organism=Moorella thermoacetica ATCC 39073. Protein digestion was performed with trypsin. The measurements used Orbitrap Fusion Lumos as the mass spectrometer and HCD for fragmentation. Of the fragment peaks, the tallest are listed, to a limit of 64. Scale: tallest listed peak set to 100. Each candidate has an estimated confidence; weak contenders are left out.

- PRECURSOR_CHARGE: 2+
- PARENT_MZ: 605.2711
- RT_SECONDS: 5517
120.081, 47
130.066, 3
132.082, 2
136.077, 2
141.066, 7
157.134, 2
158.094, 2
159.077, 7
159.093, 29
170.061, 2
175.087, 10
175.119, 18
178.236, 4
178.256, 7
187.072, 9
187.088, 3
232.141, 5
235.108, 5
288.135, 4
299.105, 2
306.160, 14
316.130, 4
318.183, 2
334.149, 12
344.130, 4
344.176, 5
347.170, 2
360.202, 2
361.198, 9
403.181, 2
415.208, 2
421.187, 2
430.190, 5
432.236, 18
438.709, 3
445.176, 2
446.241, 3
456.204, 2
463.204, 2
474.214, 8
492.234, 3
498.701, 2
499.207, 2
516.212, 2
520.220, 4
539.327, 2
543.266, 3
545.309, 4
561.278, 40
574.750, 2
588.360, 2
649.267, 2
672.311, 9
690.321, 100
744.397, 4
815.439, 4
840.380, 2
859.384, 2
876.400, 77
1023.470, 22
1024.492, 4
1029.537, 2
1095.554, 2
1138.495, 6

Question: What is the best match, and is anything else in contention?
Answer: ADFWEEAWR (near certain)

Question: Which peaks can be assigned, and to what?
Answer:
- y5, 690.32
- y6, 876.40
- imm(F), 120.08
- y4, 561.28
- imm(W), 159.09
- y7, 1023.47
- y3, 432.24
- y1, 175.12
- y5-H2O, 672.31
- y2, 361.20
- b2, 187.07
- a2, 159.08
- y8, 1138.50
- y6-NH3++, 430.19
- y2-NH3, 344.18
- b3-H2O, 316.13
- b4, 520.22
- y4-H2O, 543.27
- y6++, 438.71
- y3-NH3, 415.21
- b5, 649.27
- y1-NH3, 158.09
- int(WEEA), 516.21

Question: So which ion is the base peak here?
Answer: The peak at m/z 690.321 comes from y5, that is, the last 5 residues (EEAWR), charge 1+.

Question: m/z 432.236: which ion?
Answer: Peak m/z 432.236 -> y3: the last 3 residues (AWR), charge 1+.

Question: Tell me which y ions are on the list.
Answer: y1, y2, y3, y4, y5, y6, y7 and y8.

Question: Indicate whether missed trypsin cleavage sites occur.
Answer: The peptide contains none.